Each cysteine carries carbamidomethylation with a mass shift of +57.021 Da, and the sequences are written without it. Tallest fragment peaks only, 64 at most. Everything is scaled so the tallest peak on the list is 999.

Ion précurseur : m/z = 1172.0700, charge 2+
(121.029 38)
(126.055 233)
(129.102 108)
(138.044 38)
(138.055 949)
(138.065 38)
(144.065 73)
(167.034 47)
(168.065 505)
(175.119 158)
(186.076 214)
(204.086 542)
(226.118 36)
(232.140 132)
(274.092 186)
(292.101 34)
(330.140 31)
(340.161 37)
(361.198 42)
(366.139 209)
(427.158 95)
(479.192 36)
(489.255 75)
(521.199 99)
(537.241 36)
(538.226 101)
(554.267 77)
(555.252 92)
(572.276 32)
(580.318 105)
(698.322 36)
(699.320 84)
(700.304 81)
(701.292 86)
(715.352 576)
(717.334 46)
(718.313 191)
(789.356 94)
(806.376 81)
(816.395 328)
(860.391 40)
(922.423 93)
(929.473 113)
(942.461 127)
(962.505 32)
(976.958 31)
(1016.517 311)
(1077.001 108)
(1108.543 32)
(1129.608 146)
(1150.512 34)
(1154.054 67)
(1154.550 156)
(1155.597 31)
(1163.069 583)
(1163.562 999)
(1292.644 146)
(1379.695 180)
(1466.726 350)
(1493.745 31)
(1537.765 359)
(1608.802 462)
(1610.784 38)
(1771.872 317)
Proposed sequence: QSNNKYAASSYLSLTPEQWR, 99%
Elemental formula: C103H155N29O34; Calculated mass: 2342.1291 Da; Bond coverage: 14 of 19; Protein match: Immunoglobulin lambda-like polypeptide 1 (IGLL1, P15814); Order not shown by the fragments: Q1-N3, N4-K5, S10-Y11, P16-E17
What each peak is: 175.119 (y1); 330.140 (b3); 361.198 (y2); 427.158 (b4-17); 489.255 (y3); 554.267 (b5-18); 555.252 (b5-17); 572.276 (b5); 698.322 (y5-17); 699.320 (b13-17(2+)); 715.352 (y5); 717.334 (b6-18); 718.313 (b6-17); 789.356 (b7-17); 806.376 (b7); 816.395 (y6); 860.391 (b8-17); 929.473 (y7); 1016.517 (y8); 1129.608 (y9); 1163.069 (precursor-18(2+)); 1163.562 (precursor-17(2+)); 1379.695 (y11); 1466.726 (y12); 1537.765 (y13); 1608.802 (y14); 1610.784 (b15-18); 1771.872 (y15)

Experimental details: Species: Homo sapiens. Conditions of this sample: material: urine; clinical group: healthy; extract: protein fraction (ultrafiltration retentate, digested); fraction: fraction 6; method: LC-MS/MS, Q Exactive. Acquired with HCD fragmentation.